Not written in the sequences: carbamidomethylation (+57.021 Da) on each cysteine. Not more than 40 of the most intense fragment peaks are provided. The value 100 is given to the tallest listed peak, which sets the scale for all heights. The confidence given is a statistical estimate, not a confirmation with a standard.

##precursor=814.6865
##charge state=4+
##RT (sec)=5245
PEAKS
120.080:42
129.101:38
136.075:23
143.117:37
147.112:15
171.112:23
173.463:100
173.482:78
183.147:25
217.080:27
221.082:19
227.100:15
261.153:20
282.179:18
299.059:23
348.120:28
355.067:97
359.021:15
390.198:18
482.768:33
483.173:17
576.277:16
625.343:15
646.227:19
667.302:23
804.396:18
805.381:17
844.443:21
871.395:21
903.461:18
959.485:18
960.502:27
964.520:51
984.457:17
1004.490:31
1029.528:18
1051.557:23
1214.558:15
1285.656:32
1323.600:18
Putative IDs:
#1 VAPLAVGAHNADEEELKLISFSPELTYTIK [tentative]
Measured neutral mass: 3254.717 Da
Matched peaks:
y8 964.520
imm(F) 120.080
y1-H2O 129.101
a2 143.117
y8++ 482.768
y11 1285.656
y9 1051.557
b2 171.112
imm(Y) 136.075
int(APL) 282.179
b20++ 1029.528
y1 147.112
y5 625.343

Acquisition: The sample is from Labeo rohita. The digestion used trypsin. Fragmentation was carried out by HCD, with Orbitrap Fusion as the instrument.